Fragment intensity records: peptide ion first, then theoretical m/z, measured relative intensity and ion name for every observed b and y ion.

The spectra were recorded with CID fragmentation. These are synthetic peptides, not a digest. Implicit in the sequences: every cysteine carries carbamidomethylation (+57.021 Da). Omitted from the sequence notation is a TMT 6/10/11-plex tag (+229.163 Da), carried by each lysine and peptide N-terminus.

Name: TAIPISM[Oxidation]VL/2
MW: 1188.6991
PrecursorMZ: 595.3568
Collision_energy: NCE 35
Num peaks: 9
231.170 6 y2
378.206 2 y3
465.238 13 y4
515.339 100 b3
578.322 4 y5
675.375 74 y6
725.476 23 b5
812.508 4 b6
959.543 23 b7

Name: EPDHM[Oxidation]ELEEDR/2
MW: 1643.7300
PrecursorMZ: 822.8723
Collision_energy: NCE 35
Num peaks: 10
331.161 8 y5 2+
359.213 31 b1
571.292 100 b3
643.770 8 y10 2+
661.315 15 y5
790.358 8 y6
1074.452 62 y8
1286.532 31 y10
1355.599 8 b9
1470.626 15 b10

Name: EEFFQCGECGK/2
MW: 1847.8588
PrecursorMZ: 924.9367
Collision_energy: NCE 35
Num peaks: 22
359.213 40 b1
376.276 15 y1
433.297 31 y2
470.215 2 y6 2+
488.255 95 b2
593.328 85 y3
607.778 34 y8 2+
635.324 93 b3
722.370 22 y4
779.392 100 y5
782.392 86 b4
910.451 52 b5
939.423 91 y6
1067.481 61 y7
1070.481 37 b6
1127.503 19 b7
1214.550 93 y8
1256.546 63 b8
1361.618 73 y9
1416.576 16 b9
1473.598 19 b10
1490.661 48 y10

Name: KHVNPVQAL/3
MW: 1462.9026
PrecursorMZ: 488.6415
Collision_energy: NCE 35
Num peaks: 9
203.139 7 y2
331.198 4 y3
412.281 5 b3 2+
439.248 4 y8 2+
469.303 16 b4 2+
527.319 3 y5
567.363 38 b6 2+
631.393 100 b7 2+
666.911 24 b8 2+

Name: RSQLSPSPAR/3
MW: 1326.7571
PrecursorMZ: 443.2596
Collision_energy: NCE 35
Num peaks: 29
175.119 31 y1
193.639 7 b1 2+
237.155 6 b2 2+
246.156 3 y2
264.150 72 y5 2+
301.185 13 b3 2+
307.666 4 y6 2+
343.209 39 y3
357.727 15 b4 2+
364.208 3 y7 2+
386.271 8 b1
401.243 33 b5 2+
428.238 39 y8 2+
430.241 34 y4
449.769 4 b6 2+
471.754 6 y9 2+
473.303 10 b2
493.285 62 b7 2+
527.294 100 y5
541.811 14 b8 2+
577.330 76 b9 2+
601.362 8 b3
614.326 27 y6
714.446 2 b4
727.410 6 y7
801.478 4 b5
855.468 1 y8
942.500 1 y9
985.563 2 b7

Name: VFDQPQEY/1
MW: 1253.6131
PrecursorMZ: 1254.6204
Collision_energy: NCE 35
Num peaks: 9
476.307 7 b2
536.235 5 y4
591.334 100 b3
664.294 2 y5
719.393 74 b4
816.445 4 b5
926.389 2 y7
944.504 16 b6
1073.547 59 b7

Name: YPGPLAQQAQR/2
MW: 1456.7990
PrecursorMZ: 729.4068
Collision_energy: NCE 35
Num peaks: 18
393.234 39 b1
456.257 3 y8 2+
484.767 1 y9 2+
490.286 1 b2
502.273 2 y4
533.294 11 y10 2+
547.308 5 b3
630.332 3 y5
701.369 5 y6
757.445 3 b5
828.482 4 b6
911.506 5 y8
956.540 3 b7
968.527 4 y9
1065.580 100 y10
1084.599 3 b8
1155.636 2 b9
1283.695 3 b10

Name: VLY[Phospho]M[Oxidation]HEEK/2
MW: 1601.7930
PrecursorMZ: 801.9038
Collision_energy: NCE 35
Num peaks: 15
329.239 9 b1
376.276 10 y1
442.323 4 b2
505.318 9 y2
634.361 4 y3
637.788 1 y7 2+
685.352 5 b3
771.420 100 y4
832.388 1 b4
918.455 2 y5
969.447 2 b5
1098.489 5 b6
1161.485 2 y6
1227.532 5 b7
1274.569 5 y7

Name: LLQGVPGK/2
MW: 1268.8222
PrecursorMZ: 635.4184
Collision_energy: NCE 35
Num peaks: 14
315.213 6 y4 2+
343.254 18 b1
376.276 8 y1
433.297 3 y2
456.338 19 b2
530.350 100 y3
584.397 22 b3
629.418 2 y4
641.418 17 b4
686.440 20 y5
740.487 60 b5
814.498 11 y6
894.561 1 b7
927.582 17 y7

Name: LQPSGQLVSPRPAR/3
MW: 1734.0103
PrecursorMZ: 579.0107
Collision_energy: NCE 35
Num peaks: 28
175.119 8 y1
298.685 11 y5 2+
342.201 11 y6 2+
343.254 69 b1
391.735 8 y7 2+
448.277 9 y8 2+
471.313 100 b2
499.310 1 y4
512.307 3 y9 2+
540.817 4 y10 2+
568.366 1 b3
584.333 4 y11 2+
596.363 11 y5
632.860 82 y12 2+
655.398 18 b4
683.395 19 y6
696.912 82 b11 2+
712.419 12 b5
745.438 4 b12 2+
780.957 50 b13 2+
782.463 18 y7
840.478 55 b6
895.547 4 y8
953.562 22 b7
1052.630 7 b8
1139.662 4 b9
1236.715 1 b10
1264.712 1 y12

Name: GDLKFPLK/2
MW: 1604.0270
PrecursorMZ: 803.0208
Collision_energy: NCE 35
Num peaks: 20
287.192 2 b1
376.276 23 y1
402.219 21 b2
436.784 2 b4 2+
489.360 3 y2
510.318 5 b5 2+
515.303 3 b3
545.873 4 y5 2+
558.845 4 b6 2+
586.413 46 y3
602.415 100 y6 2+
615.387 8 b7 2+
659.929 7 y7 2+
733.481 33 y4
872.561 32 b4
1019.629 36 b5
1090.739 10 y5
1116.682 2 b6
1203.823 24 y6
1229.766 16 b7

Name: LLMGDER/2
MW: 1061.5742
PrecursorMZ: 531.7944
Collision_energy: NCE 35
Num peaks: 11
175.119 16 y1
304.162 61 y2
343.254 9 b1
456.338 8 b2
476.210 2 y4
587.379 8 b3
607.250 5 y5
644.400 3 b4
720.334 13 y6
759.427 100 b5
888.470 25 b6

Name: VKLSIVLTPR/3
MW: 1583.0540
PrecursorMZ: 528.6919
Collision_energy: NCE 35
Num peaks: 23
175.119 10 y1
272.172 7 y2
329.239 19 b1
343.752 26 b2 2+
373.219 6 y3
400.294 31 b3 2+
443.810 100 b4 2+
486.303 48 y4
500.352 81 b5 2+
549.886 50 b6 2+
585.372 41 y5
606.428 40 b7 2+
628.419 37 y9 2+
656.952 52 b8 2+
686.497 3 b2
698.456 17 y6
705.478 27 b9 2+
785.488 16 y7
799.581 1 b3
886.613 2 b4
898.572 12 y8
999.697 2 b5
1098.765 2 b6

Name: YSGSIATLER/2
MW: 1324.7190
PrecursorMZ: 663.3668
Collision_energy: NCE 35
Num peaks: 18
304.162 3 y2
393.234 32 b1
395.227 1 y7 2+
417.246 5 y3
480.266 18 b2
518.293 8 y4
537.287 9 b3
589.330 16 y5
624.319 38 b4
702.414 9 y6
737.403 53 b5
789.446 11 y7
808.440 64 b6
846.468 38 y8
909.488 56 b7
933.500 100 y9
1022.572 23 b8
1151.615 81 b9